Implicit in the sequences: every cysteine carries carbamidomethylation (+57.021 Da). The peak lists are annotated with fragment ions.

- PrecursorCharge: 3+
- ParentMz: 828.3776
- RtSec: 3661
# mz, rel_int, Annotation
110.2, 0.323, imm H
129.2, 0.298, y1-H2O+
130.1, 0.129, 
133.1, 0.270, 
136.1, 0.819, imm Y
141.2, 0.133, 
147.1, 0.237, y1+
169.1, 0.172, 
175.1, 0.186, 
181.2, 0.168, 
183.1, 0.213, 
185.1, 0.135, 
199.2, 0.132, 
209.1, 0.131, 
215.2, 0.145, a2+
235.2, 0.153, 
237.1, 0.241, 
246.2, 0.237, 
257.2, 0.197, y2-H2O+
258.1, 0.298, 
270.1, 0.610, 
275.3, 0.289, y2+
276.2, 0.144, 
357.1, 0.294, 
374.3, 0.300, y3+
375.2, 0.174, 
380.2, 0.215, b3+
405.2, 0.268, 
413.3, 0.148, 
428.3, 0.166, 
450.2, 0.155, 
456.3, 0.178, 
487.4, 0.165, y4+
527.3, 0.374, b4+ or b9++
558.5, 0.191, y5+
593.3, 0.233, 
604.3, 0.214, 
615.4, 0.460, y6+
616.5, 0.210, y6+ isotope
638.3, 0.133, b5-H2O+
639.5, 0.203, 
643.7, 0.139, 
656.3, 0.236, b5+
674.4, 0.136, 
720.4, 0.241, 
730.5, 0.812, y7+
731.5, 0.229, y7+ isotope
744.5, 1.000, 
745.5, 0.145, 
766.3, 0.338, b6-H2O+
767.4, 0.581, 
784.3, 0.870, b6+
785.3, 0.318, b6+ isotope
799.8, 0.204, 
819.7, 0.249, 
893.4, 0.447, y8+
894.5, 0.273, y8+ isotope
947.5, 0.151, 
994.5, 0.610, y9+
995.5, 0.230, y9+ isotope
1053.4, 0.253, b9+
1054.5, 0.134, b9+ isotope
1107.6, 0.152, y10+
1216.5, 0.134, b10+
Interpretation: ELHM[+15.9949]EQPGDYCITYN[+0.9840]GALVQK
Conf.: very strong, 98%
Modifications: oxidation on M4 and deamidation on N15
Chemical formula: C107H163N27O37S2
Monoisotopic mass: 2482.1145 Da
Error: -1.4 ppm
Share of listed intensity explained: 53%
Cleavages seen: 15 of 20
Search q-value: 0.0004
Measured neutral mass: 2482.111 Da

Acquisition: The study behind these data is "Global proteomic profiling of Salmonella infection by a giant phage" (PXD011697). The sample was obtained from Salmonella phage SPN3US. Sample details: material: cells; medium: M9CA medium with glucose. Peptides were generated by digestion with trypsin. Spectra were acquired on Orbitrap Fusion Lumos. Fragments were measured at unit resolution, so match them within 0.5 m/z.